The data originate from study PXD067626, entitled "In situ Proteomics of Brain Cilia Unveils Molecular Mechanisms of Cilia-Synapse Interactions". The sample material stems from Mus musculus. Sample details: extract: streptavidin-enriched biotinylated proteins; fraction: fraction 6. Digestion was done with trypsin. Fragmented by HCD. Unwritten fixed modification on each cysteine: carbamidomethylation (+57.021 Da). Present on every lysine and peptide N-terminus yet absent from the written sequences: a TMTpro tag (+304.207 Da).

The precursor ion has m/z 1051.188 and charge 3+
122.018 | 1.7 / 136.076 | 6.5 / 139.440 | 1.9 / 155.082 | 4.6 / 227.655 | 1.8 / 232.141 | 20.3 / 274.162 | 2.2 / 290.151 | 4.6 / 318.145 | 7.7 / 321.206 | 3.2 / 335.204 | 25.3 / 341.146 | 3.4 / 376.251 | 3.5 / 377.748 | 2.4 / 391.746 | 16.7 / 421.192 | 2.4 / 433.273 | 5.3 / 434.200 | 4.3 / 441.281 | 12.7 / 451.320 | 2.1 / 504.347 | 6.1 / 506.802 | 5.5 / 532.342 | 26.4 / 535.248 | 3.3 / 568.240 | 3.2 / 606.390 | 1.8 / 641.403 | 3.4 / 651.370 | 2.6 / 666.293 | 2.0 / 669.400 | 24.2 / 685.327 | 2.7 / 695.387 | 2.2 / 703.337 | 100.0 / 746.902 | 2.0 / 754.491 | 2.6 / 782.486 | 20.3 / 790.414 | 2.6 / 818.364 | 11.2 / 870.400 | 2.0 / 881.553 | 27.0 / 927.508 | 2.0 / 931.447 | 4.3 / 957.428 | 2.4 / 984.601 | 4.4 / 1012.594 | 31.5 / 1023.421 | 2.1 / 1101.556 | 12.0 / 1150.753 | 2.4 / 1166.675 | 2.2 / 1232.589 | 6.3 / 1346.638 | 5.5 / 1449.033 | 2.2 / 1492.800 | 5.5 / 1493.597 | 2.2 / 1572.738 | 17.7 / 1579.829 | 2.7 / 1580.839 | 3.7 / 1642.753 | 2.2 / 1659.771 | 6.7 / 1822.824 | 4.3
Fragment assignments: 232.141 (y2); 434.200 (y4); 535.248 (y5); 703.337 (y7); 818.364 (y8); 931.447 (y9); 1101.556 (y11); 1232.589 (y12); 1346.638 (y13); 1572.738 (y15); 1659.771 (y16); 1822.824 (y17); 376.251 (b1); 433.273 (b2); 532.342 (b3); 669.400 (b4); 335.204 (b4++); 782.486 (b5); 391.746 (b5++); 881.553 (b6); 441.281 (b6++); 1012.594 (b7); 506.802 (b7++); 1166.675 (b9); 1492.800 (b11); 746.902 (b11++); 1579.829 (b12); 790.414 (b12++); 685.327 (y7-H2O); 1642.753 (y16-NH3); 504.347 (a3); 641.403 (a4); 754.491 (a5); 984.601 (a7); 155.082 (PG internal); 318.145 (PGY internal); 341.146 (PEN internal); 568.240 (PGYYS internal); 136.076 (imm. Y); 1580.839 (b12 iso1)
Leading candidate: AGVHIVMPGYYSPENMGLLDPATSDGR
Conf.: almost certain
Modified residues: only the fixed ones
Bonds covered: 20 of 26
Taxon: Mus musculus
Stretches of unproven order: P8-G9, P13-E14, G17-L18, P21-A22, S24-D25, G26-R27